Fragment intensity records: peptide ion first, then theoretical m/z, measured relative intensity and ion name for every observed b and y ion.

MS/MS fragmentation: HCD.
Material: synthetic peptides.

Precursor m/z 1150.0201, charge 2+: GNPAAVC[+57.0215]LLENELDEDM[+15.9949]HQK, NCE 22
510.267 [26.4] [b6] 559.266 [25.9] [y4] 674.293 [17.3] [y5] 803.335 [59.8] [y6] 895.390 [21.4] [y14 2+]
896.466 [24.5] [b9] 918.362 [20.6] [y7] 944.924 [20.8] [y15 2+] 980.443 [23.3] [y16 2+] 1025.508 [20.0] [b10]
1031.446 [17.5] [y8] 1064.488 [100.0] [y18 2+] 1076.967 [49.1] [b19 2+] 1274.532 [22.8] [y10] 1403.574 [24.5] [y11]
1496.705 [22.3] [b14] 1516.658 [23.5] [y12] 1789.773 [23.5] [y14]

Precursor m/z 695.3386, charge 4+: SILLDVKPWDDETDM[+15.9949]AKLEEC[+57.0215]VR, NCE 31
175.119 [13.3] [y1] 201.123 [89.4] [b2] 314.207 [34.0] [b3] 563.261 [8.2] [y4] 576.281 [10.0] [y9 2+]
670.624 [11.6] [y16 3+] 684.318 [9.7] [y11 2+] 692.303 [14.4] [y5] 713.322 [25.2] [y17 3+] 746.345 [15.4] [y18 3+]
784.688 [30.9] [y19 3+] 805.387 [18.3] [y6] 806.353 [16.7] [y13 2+] 822.382 [45.9] [y20 3+] 860.077 [70.0] [y21 3+]
863.867 [7.3] [y14 2+] 933.482 [9.2] [y7] 956.906 [5.9] [y15 2+] 1005.433 [100.0] [y16 2+] 1069.480 [6.9] [y17 2+]

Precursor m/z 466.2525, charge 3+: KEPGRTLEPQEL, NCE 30
132.102 [77.5] [y1] 258.145 [16.7] [b2] 261.145 [8.2] [y2] 389.203 [0.6] [y3] 391.730 [14.7] [b7 2+]
456.251 [100.0] [b8 2+] 486.256 [4.0] [y4] 504.777 [31.9] [b9 2+] 568.320 [0.9] [b5] 568.807 [68.2] [b10 2+]
615.298 [1.0] [y5] 633.328 [35.8] [b11 2+] 782.452 [3.1] [b7] 911.495 [21.6] [b8] 1136.606 [0.6] [b10]

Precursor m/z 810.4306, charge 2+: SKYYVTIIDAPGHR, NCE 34
175.119 [81.7] [y1] 216.134 [33.0] [b2] 379.198 [45.1] [b3] 466.252 [29.0] [y4] 537.289 [100.0] [y5]
652.316 [22.9] [y6] 765.400 [34.3] [y7] 878.484 [36.3] [y8] 979.532 [86.8] [y9] 1078.600 [38.2] [y10]
1241.664 [54.3] [y11]

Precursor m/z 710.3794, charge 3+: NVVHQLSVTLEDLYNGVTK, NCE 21
147.113 [10.1] [y1] 214.119 [6.5] [b2] 248.160 [28.3] [y2] 313.187 [2.0] [b3] 347.229 [3.1] [y3]
389.714 [5.6] [b7 2+] 397.724 [2.2] [y7 2+] 404.250 [14.4] [y4] 439.248 [6.3] [b8 2+] 455.237 [2.7] [y8 2+]
489.772 [43.1] [b9 2+] 518.293 [35.5] [y5] 519.759 [10.5] [y9 2+] 546.314 [12.3] [b10 2+] 576.301 [13.9] [y10 2+]
578.305 [2.9] [b5] 610.835 [29.7] [b11 2+] 626.825 [16.7] [y11 2+] 668.349 [66.0] [b12 2+] 676.359 [4.5] [y12 2+]
681.357 [100.0] [y6] 691.389 [13.8] [b6] 719.875 [1.4] [y13 2+] 724.891 [19.4] [b13 2+] 778.421 [13.4] [b7]
794.441 [26.8] [y7] 806.422 [5.3] [b14 2+] 863.444 [5.6] [b15 2+] 877.489 [31.8] [b8] 891.955 [6.9] [b16 2+]
909.468 [81.7] [y8] 941.489 [4.0] [b17 2+] 958.510 [5.4] [y17 2+] 978.537 [32.3] [b9] 992.013 [4.4] [b18 2+]
1038.510 [72.5] [y9] 1091.621 [6.2] [b10] 1151.594 [15.1] [y10] 1220.663 [3.5] [b11] 1252.642 [9.2] [y11]
1335.690 [8.7] [b12] 1448.774 [1.4] [b13]

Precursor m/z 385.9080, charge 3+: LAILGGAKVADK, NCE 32
147.113 [25.9] [y1] 185.128 [90.9] [b2] 262.140 [18.4] [y2] 280.674 [2.7] [y5 2+] 298.213 [6.1] [b3]
316.192 [4.2] [y6 2+] 333.177 [24.0] [y3] 344.703 [16.0] [y7 2+] 373.214 [65.3] [y8 2+] 429.756 [74.5] [y9 2+]
432.245 [39.8] [y4] 486.298 [6.1] [y10 2+] 521.816 [2.9] [y11 2+] 560.340 [14.1] [y5] 631.377 [6.5] [y6]
688.399 [14.9] [y7] 745.420 [100.0] [y8] 858.504 [45.8] [y9] 971.588 [0.4] [y10]

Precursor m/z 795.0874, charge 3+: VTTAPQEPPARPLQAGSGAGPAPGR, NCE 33
175.119 [3.5] [y1] 201.123 [6.7] [b2] 302.171 [2.5] [b3] 329.193 [2.8] [y3] 373.208 [1.8] [b4]
497.283 [1.7] [y5] 554.305 [2.1] [y6] 682.363 [1.3] [y8] 727.362 [2.6] [b7] 780.424 [5.2] [y17 2+]
807.934 [3.9] [b16 2+] 826.417 [2.9] [y10] 828.950 [100.0] [y18 2+] 893.471 [14.8] [y19 2+] 897.454 [2.1] [y11]
921.468 [4.2] [b9] 957.501 [9.1] [y20 2+] 1006.027 [79.8] [y21 2+] 1041.546 [5.9] [y22 2+] 1092.069 [6.7] [y23 2+]
1235.649 [4.0] [y14]

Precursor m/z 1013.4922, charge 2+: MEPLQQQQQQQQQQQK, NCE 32
147.113 [15.5] [y1] 261.090 [69.7] [b2] 275.171 [42.2] [y2] 358.143 [35.7] [b3] 403.230 [32.7] [y3]
471.227 [19.5] [b4] 531.289 [59.2] [y4] 599.286 [20.8] [b5] 659.347 [71.2] [y5] 727.344 [20.1] [b6]
778.382 [7.9] [y12 2+] 787.406 [61.1] [y6] 855.403 [7.9] [b7] 883.451 [100.0] [y14 2+] 915.464 [54.5] [y7]
1043.523 [56.2] [y8] 1171.581 [52.0] [y9] 1299.640 [46.9] [y10] 1427.699 [36.8] [y11]

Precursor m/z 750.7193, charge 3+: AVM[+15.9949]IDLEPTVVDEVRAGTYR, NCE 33
171.113 [17.1] [b2] 175.119 [7.5] [y1] 318.148 [35.7] [b3] 338.182 [5.1] [y2] 411.733 [5.1] [y7 2+]
431.232 [1.4] [b4] 476.254 [14.7] [y8 2+] 496.251 [1.4] [y4] 533.767 [1.9] [y9 2+] 546.259 [4.9] [b5]
567.289 [2.9] [y5] 583.302 [2.5] [y10 2+] 632.836 [2.5] [y11 2+] 659.343 [1.1] [b6] 683.360 [3.0] [y12 2+]
723.390 [8.3] [y6] 731.886 [100.0] [y13 2+] 796.407 [26.7] [y14 2+] 822.458 [3.0] [y7] 852.949 [54.6] [y15 2+]
910.463 [66.9] [y16 2+] 951.501 [4.3] [y8] 967.005 [39.3] [y17 2+] 1040.523 [4.8] [y18 2+] 1066.528 [1.3] [y9]
1165.596 [0.5] [y10] 1462.765 [1.0] [y13]